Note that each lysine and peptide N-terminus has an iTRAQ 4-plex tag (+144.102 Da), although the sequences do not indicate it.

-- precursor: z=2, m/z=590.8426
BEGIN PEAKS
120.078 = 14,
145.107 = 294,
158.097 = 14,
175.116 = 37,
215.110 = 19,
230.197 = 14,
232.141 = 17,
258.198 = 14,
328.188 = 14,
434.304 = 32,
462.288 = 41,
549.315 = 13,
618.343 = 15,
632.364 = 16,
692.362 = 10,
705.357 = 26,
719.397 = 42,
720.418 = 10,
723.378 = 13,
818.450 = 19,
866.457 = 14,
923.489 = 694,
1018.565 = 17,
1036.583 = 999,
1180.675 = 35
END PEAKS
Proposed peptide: LGFSSSLLGR (almost certain)
Elemental formula: C50[13C]3H89N14[15N]O15 | Precursor mass error: -2.3 ppm | Bonds covered: 7 of 9 | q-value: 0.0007
Ions assigned:
BEGIN PEAKS
120.078 = 14 <Imm-F>,
145.107 = 294 <intact tag>,
158.097 = 14 <y1-NH3>,
175.116 = 37 <y1>,
215.110 = 19 <y2-NH3>,
230.197 = 14 <a1>,
232.141 = 17 <y2>,
258.198 = 14 <b1>,
328.188 = 14 <y3-NH3>,
434.304 = 32 <a3>,
462.288 = 41 <b3>,
549.315 = 13 <b4>,
618.343 = 15 <b5-H2O>,
632.364 = 16 <y6>,
692.362 = 10 <unassigned>,
705.357 = 26 <b6-H2O>,
719.397 = 42 <y7>,
720.418 = 10 <unassigned>,
723.378 = 13 <b6>,
818.450 = 19 <b7-H2O>,
866.457 = 14 <y8>,
923.489 = 694 <y9>,
1018.565 = 17 <unassigned>,
1036.583 = 999 <unassigned>,
1180.675 = 35 <precursor>
END PEAKS

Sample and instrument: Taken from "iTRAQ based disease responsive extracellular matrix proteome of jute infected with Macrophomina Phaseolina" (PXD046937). This sample is of Corchorus olitorius origin. Sample conditions: run type: fraction series; material: seedling extracellular matrix; extract: CaCl2-extracted cell wall proteins; itraq mix: uninfected control (114), Macrophomina phaseolina infected 24 h (115), 48 h (116), 96 h (117); fraction: SCX fraction 7. The proteins had been digested by trypsin. Acquired on TripleTOF 6600.